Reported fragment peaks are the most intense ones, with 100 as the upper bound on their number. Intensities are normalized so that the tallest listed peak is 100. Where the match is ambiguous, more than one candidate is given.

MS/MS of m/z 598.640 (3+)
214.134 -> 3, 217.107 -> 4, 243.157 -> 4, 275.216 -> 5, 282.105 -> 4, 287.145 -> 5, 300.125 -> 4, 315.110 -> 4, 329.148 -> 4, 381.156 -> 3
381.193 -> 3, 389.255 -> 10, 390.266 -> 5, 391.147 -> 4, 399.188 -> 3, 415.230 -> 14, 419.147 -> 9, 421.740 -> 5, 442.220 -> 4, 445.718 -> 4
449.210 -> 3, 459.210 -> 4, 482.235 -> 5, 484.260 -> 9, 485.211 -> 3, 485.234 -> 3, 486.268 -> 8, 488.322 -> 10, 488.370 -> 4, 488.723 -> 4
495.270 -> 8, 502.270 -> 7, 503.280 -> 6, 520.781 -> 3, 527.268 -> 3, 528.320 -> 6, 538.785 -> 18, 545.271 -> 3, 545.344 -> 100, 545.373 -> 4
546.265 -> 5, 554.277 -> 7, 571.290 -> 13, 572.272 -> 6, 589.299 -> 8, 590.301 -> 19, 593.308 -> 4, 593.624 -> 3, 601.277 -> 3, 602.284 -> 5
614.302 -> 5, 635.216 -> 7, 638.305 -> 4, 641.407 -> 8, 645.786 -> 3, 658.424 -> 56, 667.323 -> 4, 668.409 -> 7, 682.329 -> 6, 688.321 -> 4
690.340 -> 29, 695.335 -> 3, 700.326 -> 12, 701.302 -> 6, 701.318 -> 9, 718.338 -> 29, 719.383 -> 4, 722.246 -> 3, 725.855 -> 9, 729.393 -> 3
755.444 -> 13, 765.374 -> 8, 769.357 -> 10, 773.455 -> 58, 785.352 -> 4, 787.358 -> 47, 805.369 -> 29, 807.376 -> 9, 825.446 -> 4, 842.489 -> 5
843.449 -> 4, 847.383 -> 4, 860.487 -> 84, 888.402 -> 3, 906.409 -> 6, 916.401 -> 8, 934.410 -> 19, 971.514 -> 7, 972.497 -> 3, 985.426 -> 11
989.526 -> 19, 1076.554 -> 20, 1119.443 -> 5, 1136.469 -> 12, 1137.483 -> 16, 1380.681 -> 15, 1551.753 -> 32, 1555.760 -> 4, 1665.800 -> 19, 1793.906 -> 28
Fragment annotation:
y3 389.255
y4 488.322
y5 545.344
y6 658.424
y7 773.455
y8 860.487
y9 989.526
y9++ 495.270
y10 1076.554
y10++ 538.785
y13++ 690.340
y14++ 725.855
y15 1551.753
y16 1665.800
b4 415.230
b5 502.270
b6 589.299
b7 718.338
b8 805.369
b9 934.410
b11 1136.469
y5-NH3 528.320
y6-NH3 641.407
y7-H2O 755.444
y8-H2O 842.489
y8-NH3 843.449
y8-H2O++ 421.740
y9-H2O 971.514
y9-NH3 972.497
y9-H2O++ 486.268
y12-NH3++ 638.305
b5-H2O 484.260
b5-NH3 485.234
b6-H2O 571.290
b6-NH3 572.272
b7-H2O 700.326
b7-NH3 701.318
b8-H2O 787.358
b9-H2O 916.401
b11-NH3 1119.443
int(SSES) 391.147
Suggested sequence: KNTASSESESDLGVNKK
Match confidence: confident
Elemental formula: C72H124N22O31
Bond coverage: 14 of 16
Organism: Mus musculus

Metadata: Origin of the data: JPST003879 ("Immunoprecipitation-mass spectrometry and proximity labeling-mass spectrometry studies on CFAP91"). Sample origin: Mus musculus. The study asks which proteins interact with or lie close to the radial spoke 3 protein CFAP91 in mouse testis and sperm. Testis lysates from wild-type mice and from Cfap91 knockout mice rescued with a CFAP91-BioID2-3xFLAG transgene were immunoprecipitated with anti-FLAG. Sperm from the same genotypes were biotin-labelled and streptavidin pull-downs were analysed by LC-MS/MS. Sample conditions: method: nanoLC-MS/MS, timsTOF Pro. Digestion enzyme: trypsin.